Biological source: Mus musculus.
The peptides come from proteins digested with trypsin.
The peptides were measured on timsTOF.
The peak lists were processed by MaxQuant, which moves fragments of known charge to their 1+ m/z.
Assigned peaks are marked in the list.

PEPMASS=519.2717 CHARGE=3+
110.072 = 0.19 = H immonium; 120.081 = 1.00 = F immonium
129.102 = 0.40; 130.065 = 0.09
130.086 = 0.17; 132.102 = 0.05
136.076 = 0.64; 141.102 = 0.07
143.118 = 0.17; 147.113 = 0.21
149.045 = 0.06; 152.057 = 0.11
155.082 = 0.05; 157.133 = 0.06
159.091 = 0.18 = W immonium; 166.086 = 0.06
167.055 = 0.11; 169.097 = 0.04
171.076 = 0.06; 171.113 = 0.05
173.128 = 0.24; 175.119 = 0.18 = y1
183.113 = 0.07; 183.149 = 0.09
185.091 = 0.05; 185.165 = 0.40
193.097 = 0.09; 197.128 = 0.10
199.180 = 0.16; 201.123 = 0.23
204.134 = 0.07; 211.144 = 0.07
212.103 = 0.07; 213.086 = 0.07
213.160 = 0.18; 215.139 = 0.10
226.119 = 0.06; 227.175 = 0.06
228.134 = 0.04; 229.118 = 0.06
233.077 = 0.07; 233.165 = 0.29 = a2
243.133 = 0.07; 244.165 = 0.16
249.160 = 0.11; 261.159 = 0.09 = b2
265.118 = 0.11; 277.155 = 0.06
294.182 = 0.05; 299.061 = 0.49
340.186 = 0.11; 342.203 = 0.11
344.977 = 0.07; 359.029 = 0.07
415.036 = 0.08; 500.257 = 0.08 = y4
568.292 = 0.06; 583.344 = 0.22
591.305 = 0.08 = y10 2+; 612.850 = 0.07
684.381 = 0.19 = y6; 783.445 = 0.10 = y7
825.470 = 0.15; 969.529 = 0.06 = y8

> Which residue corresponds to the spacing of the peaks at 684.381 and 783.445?
gap=99.064; residue=valine (V); residue mass=99.068

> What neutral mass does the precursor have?
Evaluating 3 × (m/z − 1.00728) gives 1554.793 Da.

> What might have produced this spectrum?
{"FINPDWVALHTSR": "confident"}

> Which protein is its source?
Dolichyl pyrophosphate Man9GlcNAc2 alpha-1,3-glucosyltransferase (Alg6, Q3TAE8), residues 89 to 101.

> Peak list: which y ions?
y1, y4, y6, y7, y8 and y10.

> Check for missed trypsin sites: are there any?
No missed sites.

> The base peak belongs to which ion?
m/z 120.081 is F immonium: the immonium ion of phenylalanine.